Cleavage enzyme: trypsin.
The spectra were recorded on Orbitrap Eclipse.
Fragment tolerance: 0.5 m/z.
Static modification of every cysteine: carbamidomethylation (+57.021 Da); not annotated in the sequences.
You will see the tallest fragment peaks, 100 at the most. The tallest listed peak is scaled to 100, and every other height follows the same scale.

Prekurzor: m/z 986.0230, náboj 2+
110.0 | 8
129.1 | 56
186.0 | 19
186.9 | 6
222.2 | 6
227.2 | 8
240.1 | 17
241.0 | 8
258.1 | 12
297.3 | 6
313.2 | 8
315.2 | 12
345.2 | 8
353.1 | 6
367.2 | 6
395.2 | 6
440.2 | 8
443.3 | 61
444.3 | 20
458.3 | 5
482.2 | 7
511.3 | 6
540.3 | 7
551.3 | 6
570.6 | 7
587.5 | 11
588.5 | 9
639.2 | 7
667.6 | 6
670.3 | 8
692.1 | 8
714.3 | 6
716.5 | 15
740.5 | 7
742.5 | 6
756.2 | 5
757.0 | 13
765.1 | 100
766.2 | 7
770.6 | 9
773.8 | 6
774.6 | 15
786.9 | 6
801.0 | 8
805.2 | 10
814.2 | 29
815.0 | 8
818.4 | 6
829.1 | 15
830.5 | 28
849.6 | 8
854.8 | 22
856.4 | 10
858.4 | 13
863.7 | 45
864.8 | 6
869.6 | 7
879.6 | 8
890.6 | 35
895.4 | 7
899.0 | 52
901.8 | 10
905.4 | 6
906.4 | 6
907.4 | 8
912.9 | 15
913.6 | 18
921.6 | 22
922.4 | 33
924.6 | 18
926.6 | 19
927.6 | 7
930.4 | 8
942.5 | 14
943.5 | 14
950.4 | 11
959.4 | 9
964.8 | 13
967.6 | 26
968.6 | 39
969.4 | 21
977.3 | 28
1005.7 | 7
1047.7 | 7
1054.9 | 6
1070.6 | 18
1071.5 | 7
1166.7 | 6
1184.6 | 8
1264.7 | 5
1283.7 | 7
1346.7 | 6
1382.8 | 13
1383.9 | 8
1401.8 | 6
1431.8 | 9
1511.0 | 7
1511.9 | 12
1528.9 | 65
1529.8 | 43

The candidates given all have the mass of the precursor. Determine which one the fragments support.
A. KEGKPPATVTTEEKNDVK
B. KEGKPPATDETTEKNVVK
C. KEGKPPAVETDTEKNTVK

B fits best.

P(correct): 99%
Annotation:
y1-H2O 129.1
b2-H2O 240.1
b2 258.1
b3-H2O 297.3
b3 315.2
y3 345.2
b4 443.3
b4 13C 444.3
b5 540.3
y5 587.5
y6 716.5
b14++ 757.0
y14++ 765.1
b15++ 814.2
y15++ 829.1
b16++ 863.7
b9-NH3 907.4
y17++ 922.4
b9 924.6
parent-H2O++ 977.3
y9 1047.7
y13 1431.8
y14-H2O 1511.0
y14-NH3 1511.9
y14 1528.9
y14 13C 1529.8